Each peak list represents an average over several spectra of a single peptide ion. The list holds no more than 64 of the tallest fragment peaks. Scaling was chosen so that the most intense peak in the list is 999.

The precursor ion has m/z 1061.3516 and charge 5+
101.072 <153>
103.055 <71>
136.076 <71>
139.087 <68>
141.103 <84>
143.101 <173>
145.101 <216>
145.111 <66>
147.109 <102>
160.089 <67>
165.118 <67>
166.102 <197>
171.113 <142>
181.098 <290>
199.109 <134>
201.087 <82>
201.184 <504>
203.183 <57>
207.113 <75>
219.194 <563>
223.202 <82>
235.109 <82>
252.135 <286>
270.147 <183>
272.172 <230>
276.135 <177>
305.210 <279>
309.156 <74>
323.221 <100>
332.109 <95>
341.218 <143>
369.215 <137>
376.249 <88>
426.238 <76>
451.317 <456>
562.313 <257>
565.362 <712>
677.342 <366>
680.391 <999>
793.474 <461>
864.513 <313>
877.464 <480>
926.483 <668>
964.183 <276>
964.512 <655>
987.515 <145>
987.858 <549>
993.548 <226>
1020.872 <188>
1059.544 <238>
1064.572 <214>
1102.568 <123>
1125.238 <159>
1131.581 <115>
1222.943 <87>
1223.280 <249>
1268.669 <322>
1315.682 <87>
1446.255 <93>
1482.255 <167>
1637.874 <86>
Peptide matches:
1. [iTRAQ8plex]-AADN[Deamidated]K[iTRAQ8plex]K[iTRAQ8plex]PVNSWTC[Carbamidomethyl]EDFLAVDESFQPTAVGFAEALN[Deamidated]NK[iTRAQ8plex] (leaning)
2. [iTRAQ8plex]-AADNK[iTRAQ8plex]K[iTRAQ8plex]PVN[Deamidated]SWTC[Carbamidomethyl]EDFLAVDESFQPTAVGFAEALN[Deamidated]NK[iTRAQ8plex] (doubtful)
Protein's organism: Escherichia coli
Fragment annotation for the leading candidate: imm. Q (101.07), int. AV (171.11), int. PT-H2O (181.10), int. PT (199.11), int. AE (201.09), int. SF-CO (207.11), int. SF (235.11), int. PTA-H2O (252.14), int. PTA (270.15), int. FQ (276.14), tag ion (305.21), int. DES (332.11), int. PTAV (369.22), b1 (376.25), int. PTAVG (426.24), y1 (451.32), b3 (562.31), y2 (565.36), b4 (677.34), y3 (680.39), y4 (793.47), y5 (864.51), b15^3 (877.46), b16^3 (926.48), b17^3 (964.18), b17^3 13C (964.51), b18^3 (987.86), y6 (993.55), b19^3 (1020.87), y7 (1064.57), b24^3 (1222.94), b24^3 13C (1223.28), y9 (1268.67), b15^2 (1315.68)

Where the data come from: This one is from Escherichia coli. Ion dissociation was performed by HCD.